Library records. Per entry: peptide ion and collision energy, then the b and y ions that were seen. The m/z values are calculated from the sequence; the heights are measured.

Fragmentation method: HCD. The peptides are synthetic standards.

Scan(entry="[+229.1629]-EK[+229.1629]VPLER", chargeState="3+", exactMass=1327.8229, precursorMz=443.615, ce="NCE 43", msms=[(175.119,100,"y1"),(257.653,1,"y4²⁺"),(304.162,5,"y2"),(358.739,45,"b2²⁺"),(359.213,9,"b1"),(408.273,63,"b3²⁺"),(417.246,3,"y3"),(456.800,9,"b4²⁺"),(485.816,7,"y6²⁺"),(513.342,12,"b5²⁺"),(514.298,27,"y4"),(577.863,6,"b6²⁺"),(613.367,8,"y5"),(716.471,2,"b2"),(815.539,3,"b3")])

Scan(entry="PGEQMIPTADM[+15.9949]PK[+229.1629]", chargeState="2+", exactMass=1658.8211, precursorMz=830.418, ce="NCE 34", msms=[(155.081,12,"b2"),(284.124,66,"b3"),(376.276,21,"y1"),(412.183,81,"b4"),(473.328,75,"y2"),(502.768,10,"y7²⁺"),(543.223,97,"b5"),(620.364,33,"y3"),(656.307,31,"b6"),(735.391,9,"y4"),(806.428,7,"y5"),(907.476,7,"y6"),(1004.528,100,"y7"),(1117.612,9,"y8"),(1248.653,3,"y9"),(1505.754,3,"y11")])

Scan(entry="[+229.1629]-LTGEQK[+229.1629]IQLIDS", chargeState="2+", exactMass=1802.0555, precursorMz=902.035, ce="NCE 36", msms=[(343.254,24,"b1"),(444.302,8,"b2"),(501.323,2,"b3"),(558.345,35,"b6²⁺"),(614.887,36,"b7²⁺"),(630.366,13,"b4"),(678.916,100,"b8²⁺"),(735.458,60,"b9²⁺"),(758.425,7,"b5"),(792.000,20,"b10²⁺"),(849.514,48,"b11²⁺"),(1045.646,5,"y7"),(1115.682,5,"b6"),(1173.704,3,"y8"),(1228.767,2,"b7"),(1356.825,2,"b8"),(1359.768,3,"y10"),(1460.816,5,"y11")])

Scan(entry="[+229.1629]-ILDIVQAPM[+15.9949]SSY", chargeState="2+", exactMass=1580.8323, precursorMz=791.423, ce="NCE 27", msms=[(182.081,2,"y1"),(269.113,2,"y2"),(343.254,1,"b1"),(356.145,2,"y3"),(503.181,1,"y4"),(571.365,8,"b3"),(600.233,58,"y5"),(671.271,13,"y6"),(684.449,15,"b4"),(783.518,30,"b5"),(799.329,2,"y7"),(898.398,1,"y8"),(911.576,46,"b6"),(982.613,100,"b7"),(1226.702,3,"b9")])

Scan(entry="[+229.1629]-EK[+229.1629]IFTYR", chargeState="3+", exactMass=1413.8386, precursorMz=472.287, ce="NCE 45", msms=[(175.119,100,"y1"),(220.119,2,"y3²⁺"),(338.182,17,"y2"),(358.739,59,"b2²⁺"),(359.213,26,"b1"),(415.281,46,"b3²⁺"),(439.230,13,"y3"),(488.815,24,"b4²⁺"),(528.824,5,"y6²⁺"),(539.339,4,"b5²⁺"),(586.298,21,"y4"),(620.871,3,"b6²⁺"),(699.382,12,"y5"),(716.471,4,"b2"),(829.555,2,"b3"),(976.623,1,"b4")])